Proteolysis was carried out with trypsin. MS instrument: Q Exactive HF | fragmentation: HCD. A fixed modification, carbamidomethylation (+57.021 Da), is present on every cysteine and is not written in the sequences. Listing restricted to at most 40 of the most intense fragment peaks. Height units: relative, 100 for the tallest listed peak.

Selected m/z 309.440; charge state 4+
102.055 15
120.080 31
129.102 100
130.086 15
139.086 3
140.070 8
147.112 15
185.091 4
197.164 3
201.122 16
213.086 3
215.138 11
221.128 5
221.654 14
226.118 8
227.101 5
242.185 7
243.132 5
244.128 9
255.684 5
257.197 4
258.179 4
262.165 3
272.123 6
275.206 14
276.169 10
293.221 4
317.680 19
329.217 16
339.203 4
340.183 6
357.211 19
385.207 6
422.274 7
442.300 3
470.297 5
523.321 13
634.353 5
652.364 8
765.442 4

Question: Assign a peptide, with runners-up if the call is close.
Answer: LKDILETFKK
Confidence: near certain, 99%

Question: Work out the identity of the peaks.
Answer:
102.06,imm. E
120.08,imm. F
129.10,y1-H2O
130.09,y1-NH3
147.11,y1
215.14,internal-LE-CO
242.19,b2
243.13,internal-LE
244.13,internal-KD
257.20,y2-H2O
258.18,y2-NH3
262.17,y4++
275.21,y2
276.17,internal-FK
317.68,y5-H2O++
329.22,a3
339.20,b3-H2O
340.18,b3-NH3
357.21,b3
422.27,y3
442.30,a4
470.30,b4
523.32,y4
634.35,y5-H2O
652.36,y5
765.44,y6

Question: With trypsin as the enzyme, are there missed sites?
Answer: Cleavage was missed after K2 and K9, for a total of 2.

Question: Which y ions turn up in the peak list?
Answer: y1, y2, y3, y4, y5 and y6.

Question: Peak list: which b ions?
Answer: b2, b3 and b4.